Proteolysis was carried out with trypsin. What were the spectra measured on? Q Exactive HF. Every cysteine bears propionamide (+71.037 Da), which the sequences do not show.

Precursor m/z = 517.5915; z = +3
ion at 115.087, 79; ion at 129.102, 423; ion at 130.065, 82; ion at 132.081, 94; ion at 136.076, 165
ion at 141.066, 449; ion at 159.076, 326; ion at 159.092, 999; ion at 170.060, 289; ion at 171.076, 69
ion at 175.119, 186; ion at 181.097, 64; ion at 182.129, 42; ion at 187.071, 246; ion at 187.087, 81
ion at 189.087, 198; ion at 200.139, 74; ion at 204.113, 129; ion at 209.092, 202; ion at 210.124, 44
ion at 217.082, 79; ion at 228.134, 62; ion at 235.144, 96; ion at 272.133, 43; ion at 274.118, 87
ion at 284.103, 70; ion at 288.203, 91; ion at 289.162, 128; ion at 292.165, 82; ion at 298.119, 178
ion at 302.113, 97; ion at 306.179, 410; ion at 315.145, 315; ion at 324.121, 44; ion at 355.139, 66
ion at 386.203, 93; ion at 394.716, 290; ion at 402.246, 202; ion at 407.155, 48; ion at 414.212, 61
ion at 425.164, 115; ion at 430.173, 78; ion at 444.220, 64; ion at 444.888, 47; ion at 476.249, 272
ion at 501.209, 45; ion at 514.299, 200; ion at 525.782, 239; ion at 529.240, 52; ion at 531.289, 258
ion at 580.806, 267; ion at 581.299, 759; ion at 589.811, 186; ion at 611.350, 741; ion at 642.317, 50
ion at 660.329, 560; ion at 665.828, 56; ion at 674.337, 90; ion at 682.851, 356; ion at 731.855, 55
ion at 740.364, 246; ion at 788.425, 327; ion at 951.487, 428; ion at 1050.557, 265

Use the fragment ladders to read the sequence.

For the precursor at m/z 517.5915 in charge state 3+, the neutral mass is 1549.753 Da.

We read the y series from the C-terminus, starting from water plus a proton (19.018):
y1 175.119: +156.101 = R
y2 289.162: +114.043 = N
y3 402.246: +113.084 = L/I
y4 531.289: +129.043 = E
y5 660.329: +129.040 = E
y6 788.425: +128.096 = K
y7 951.487: +163.062 = Y
y8 1050.557: +99.070 = V
Beyond the last y ion, up to the whole peptide (MH+): 500.20 = residues not identified by this step

b ions, from the N-terminus, starting at a proton (1.007):
b ion 187.071: +186.064 = possibly W, or A + D, or E + G
b ion 501.209: +314.138 = possibly Q + W

So far the sequence reads <186.064><314.138>VYKEELNR, with masses in place of the unread parts. Any L could be I.

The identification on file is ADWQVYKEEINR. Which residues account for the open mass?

186.064: AD, 186.064 by calculation
314.138: WQ, 314.138 by calculation
Calculated mass 1549.753 Da; observed 1549.753 Da.

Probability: 99%
Fragment ions: {"immonium W": 159.092, "y9-NH3++": 581.299, "y5": 660.329, "y7": 951.487, "y10++": 682.851, "y6": 788.425, "a2": 159.076, "WQ internal": 315.145, "y6++": 394.716, "y7++": 476.249, "y9-H2O++": 580.806, "y8": 1050.557, "y4": 531.289, "y11++": 740.364, "b2": 187.071, "y8++": 525.782, "y3": 402.246, "y9++": 589.811, "y1": 175.119, "immonium Y": 136.076, "y2": 289.162, "DW internal": 302.113, "y6-NH3++": 386.203, "y10-NH3++": 674.337, "DW-CO internal": 274.118, "YK internal": 292.165, "DWQ internal": 430.173, "QV-CO internal": 200.139, "b3-H2O": 355.139, "QV internal": 228.134, "WQV internal": 414.212, "y11-NH3++": 731.855, "DWQV internal": 529.240, "y5-H2O": 642.317, "b4": 501.209, "y2-NH3": 272.133}